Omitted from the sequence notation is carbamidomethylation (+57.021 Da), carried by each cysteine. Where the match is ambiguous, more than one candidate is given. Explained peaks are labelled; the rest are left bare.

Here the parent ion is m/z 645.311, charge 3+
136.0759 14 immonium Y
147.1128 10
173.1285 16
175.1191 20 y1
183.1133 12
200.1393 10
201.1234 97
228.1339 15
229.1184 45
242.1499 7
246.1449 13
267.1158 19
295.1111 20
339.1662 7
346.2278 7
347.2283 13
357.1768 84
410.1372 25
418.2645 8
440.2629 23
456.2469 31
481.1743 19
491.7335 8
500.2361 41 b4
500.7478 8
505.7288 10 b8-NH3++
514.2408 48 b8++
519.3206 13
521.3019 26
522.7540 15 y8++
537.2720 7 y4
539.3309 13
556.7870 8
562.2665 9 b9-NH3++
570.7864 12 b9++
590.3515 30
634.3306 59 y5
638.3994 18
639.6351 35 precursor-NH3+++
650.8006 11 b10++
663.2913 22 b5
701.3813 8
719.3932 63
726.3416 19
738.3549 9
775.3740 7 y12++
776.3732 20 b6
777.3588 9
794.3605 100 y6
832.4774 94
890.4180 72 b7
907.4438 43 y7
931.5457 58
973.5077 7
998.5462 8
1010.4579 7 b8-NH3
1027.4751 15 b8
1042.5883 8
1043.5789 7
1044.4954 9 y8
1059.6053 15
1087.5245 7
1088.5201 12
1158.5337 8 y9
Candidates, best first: {"RMPDYINHICPQFSR": "secure"}
Modified residues: only the fixed ones
Molecular formula: C84H128N26O23S2
Intensity explained: 39%
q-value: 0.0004
Measured neutral mass: 1932.911 Da
Further peaks fit a co-eluting peptide: DLQVIEATATVK (2+), giving y1 147.1128, b2 229.1184, y3 347.2283, b3 357.1768, y4 418.2645, b4 456.2469, y6 590.3515, y7 719.3932, y8 832.4774, y9 931.5457, y10 1059.6053

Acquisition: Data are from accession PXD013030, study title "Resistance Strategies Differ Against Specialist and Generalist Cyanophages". The sample: organism: Synechococcus; treatment: cyanophage infection. Digested with trypsin. How were the spectra acquired? On Q Exactive, using HCD.